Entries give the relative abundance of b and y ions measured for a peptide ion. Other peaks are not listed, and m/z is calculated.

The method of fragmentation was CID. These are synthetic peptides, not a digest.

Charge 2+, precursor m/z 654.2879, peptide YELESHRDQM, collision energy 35
(278.1169 5) y2;
(293.1132 52) b2;
(343.6556 2) y5++;
(380.1690 1) b6++;
(387.1716 13) y6++;
(393.1439 2) y3;
(406.1973 14) b3;
(451.6929 4) y7++;
(458.2196 3) b7++;
(508.2349 100) y8++;
(515.7331 21) b8++;
(535.2399 9) b4;
(549.2449 38) y4;
(572.7562 19) y9++;
(579.7623 59) b9++;
(622.2719 13) b5;
(686.3039 39) y5;
(759.3308 10) b6;
(773.3359 91) y6;
(902.3785 50) y7;
(915.4319 12) b7;
(1015.4626 39) y8;
(1030.4589 19) b8;
(1144.5051 1) y9;
(1158.5175 1) b9

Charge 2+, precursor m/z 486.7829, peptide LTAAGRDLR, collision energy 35
(175.1190 4) y1;
(215.1390 1) b2;
(280.1692 1) y4++;
(286.1761 1) b3;
(288.2030 83) y2;
(308.6799 1) y5++;
(343.1850 1) b7++;
(357.2133 1) b4;
(379.7170 1) y7++;
(399.7271 1) b8++;
(403.2299 1) y3;
(414.2347 1) b5;
(430.2408 1) y8++;
(570.3358 1) b6;
(616.3525 1) y5;
(685.3628 100) b7;
(687.3896 1) y6;
(758.4268 1) y7;
(798.4468 1) b8;
(859.4744 1) y8

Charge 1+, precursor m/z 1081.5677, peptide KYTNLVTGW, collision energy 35
(363.1663 2) y3;
(393.2133 7) b3;
(462.2347 6) y4;
(507.2562 5) b4;
(575.3188 11) y5;
(620.3402 22) b5;
(689.3617 2) y6;
(719.4086 100) b6;
(790.4094 3) y7;
(820.4564 64) b7;
(877.4778 62) b8;
(953.4727 6) y8

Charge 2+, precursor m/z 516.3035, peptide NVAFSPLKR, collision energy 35
(175.1190 6) y1;
(214.1186 30) b2;
(257.1790 2) y4++;
(285.1557 26) b3;
(300.6950 3) y5++;
(303.2139 2) y2;
(374.2292 3) y6++;
(409.7478 100) y7++;
(416.2980 4) y3;
(429.2476 1) b8++;
(432.2242 4) b4;
(459.2820 16) y8++;
(513.3508 1) y4;
(600.3828 41) y5;
(616.3090 1) b6;
(729.3930 2) b7;
(747.4512 57) y6;
(818.4883 89) y7;
(857.4880 2) b8

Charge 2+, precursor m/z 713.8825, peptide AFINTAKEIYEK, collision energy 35
(219.1128 8) b2;
(276.1554 8) y2;
(332.1969 5) b3;
(405.2238 1) y6++;
(438.2347 1) b8++;
(439.2187 26) y3;
(446.2398 2) b4;
(491.2662 4) y8++;
(494.7767 1) b9++;
(547.2875 5) b5;
(548.2877 39) y9++;
(552.3028 23) y4;
(576.3084 1) b10++;
(604.8297 100) y10++;
(618.3246 7) b6;
(640.8297 1) b11++;
(678.3639 27) y11++;
(681.3454 28) y5;
(746.4196 2) b7;
(809.4404 32) y6;
(875.4622 20) b8;
(880.4775 45) y7;
(981.5251 42) y8;
(988.5462 28) b9;
(1095.5681 57) y9;
(1151.6095 17) b10;
(1208.6521 17) y10;
(1280.6521 21) b11;
(1355.7206 1) y11

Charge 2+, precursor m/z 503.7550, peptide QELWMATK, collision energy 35
(147.1128 5) y1;
(225.6227 1) y4++;
(248.1605 1) y2;
(258.1085 19) b2;
(371.1925 3) b3;
(375.2044 2) y6++;
(439.7257 2) y7++;
(450.2381 2) y4;
(557.2719 2) b4;
(636.3174 1) y5;
(688.3123 1) b5;
(749.4014 4) y6;
(860.3971 100) b7;
(878.4440 51) y7

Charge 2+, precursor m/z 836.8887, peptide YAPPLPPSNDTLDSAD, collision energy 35
(235.1077 1) b2;
(292.1139 2) y3;
(332.1605 1) b3;
(407.1409 5) y4;
(429.2133 1) b4;
(520.2249 1) y5;
(542.2973 100) b5;
(621.2726 1) y6;
(639.3501 6) b6;
(736.2996 3) y7;
(736.4028 3) b7;
(823.4349 4) b8;
(850.3425 1) y8;
(937.3745 5) y9;
(937.4778 5) b9;
(1034.4272 1) y10;
(1052.5048 3) b10;
(1131.4800 53) y11;
(1153.5524 1) b11;
(1244.5641 1) y12;
(1266.6365 5) b12;
(1341.6168 1) y13;
(1381.6635 2) b13;
(1438.6697 3) y14;
(1468.6954 1) b14;
(1509.7068 1) y15

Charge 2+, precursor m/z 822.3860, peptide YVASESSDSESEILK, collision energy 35
(260.1969 4) y2;
(263.1390 13) b2;
(334.1761 11) b3;
(373.2809 6) y3;
(403.2187 4) y7++;
(421.2082 5) b4;
(502.3235 7) y4;
(504.2482 2) y9++;
(550.2507 11) b5;
(589.3555 19) y5;
(612.2855 3) y11++;
(637.2828 7) b6;
(655.8015 3) y12++;
(691.3201 37) y13++;
(718.3981 10) y6;
(724.3148 2) b7;
(740.8543 4) y14++;
(805.4302 25) y7;
(839.3417 8) b8;
(920.4571 26) y8;
(926.3738 2) b9;
(1007.4891 44) y9;
(1055.4164 6) b10;
(1094.5211 100) y10;
(1142.4484 3) b11;
(1223.5637 27) y11;
(1271.4910 5) b12;
(1310.5958 42) y12;
(1381.6329 68) y13;
(1384.5751 10) b13;
(1480.7013 2) y14;
(1497.6592 9) b14

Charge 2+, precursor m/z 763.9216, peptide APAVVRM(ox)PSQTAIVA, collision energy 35
(240.1343 1) b3;
(302.2074 1) y3;
(339.2027 2) b4;
(371.2074 1) b7++;
(373.2445 1) y4;
(438.2711 2) b5;
(463.2498 1) b9++;
(474.2922 1) y5;
(527.2791 1) b10++;
(545.2897 1) y10++;
(577.8030 4) b11++;
(594.3722 2) b6;
(602.3508 1) y6;
(613.3215 41) b12++;
(644.3581 1) y12++;
(669.8635 100) b13++;
(689.3828 1) y7;
(719.3978 79) b14++;
(728.4030 4) y14++;
(741.4076 8) b7;
(786.4356 2) y8;
(838.4604 1) b8;
(925.4924 1) b9;
(933.4710 1) y9;
(1053.5510 4) b10;
(1089.5721 3) y10;
(1154.5986 1) b11;
(1188.6405 1) y11;
(1225.6357 4) b12;
(1287.7090 1) y12;
(1338.7198 2) b13;
(1358.7461 1) y13

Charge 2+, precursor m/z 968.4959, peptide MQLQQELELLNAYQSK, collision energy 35
(362.2034 9) y3;
(373.1904 5) b3;
(501.2490 7) b4;
(525.2667 25) y4;
(533.2824 1) y9++;
(589.8244 1) y10++;
(596.3038 27) y5;
(629.3076 7) b5;
(654.3457 1) y11++;
(710.3468 100) y6;
(718.3750 1) y12++;
(758.3502 11) b6;
(782.4043 2) y13++;
(823.4308 62) y7;
(838.9464 9) y14++;
(871.4342 15) b7;
(902.9756 1) y15++;
(936.5149 57) y8;
(1000.4768 18) b8;
(1065.5575 49) y9;
(1113.5609 35) b9;
(1178.6416 41) y10;
(1226.6449 47) b10;
(1307.6842 32) y11;
(1340.6879 11) b11;
(1411.7250 25) b12;
(1435.7427 31) y12;
(1563.8013 14) y13;
(1574.7883 12) b13;
(1676.8854 13) y14;
(1702.8469 8) b14;
(1789.8789 2) b15;
(1804.9440 1) y15

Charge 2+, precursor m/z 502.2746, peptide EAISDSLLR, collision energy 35
(175.1190 23) y1;
(201.0870 10) b2;
(244.6632 1) y4++;
(288.2030 32) y2;
(302.1767 1) y5++;
(314.1711 6) b3;
(345.6927 2) y6++;
(401.2031 16) b4;
(401.2871 16) y3;
(402.2347 34) y7++;
(437.7533 1) y8++;
(488.3191 44) y4;
(516.2300 2) b5;
(603.2620 40) b6;
(603.3461 40) y5;
(690.3781 100) y6;
(716.3461 1) b7;
(803.4622 14) y7;
(829.4302 2) b8;
(874.4993 1) y8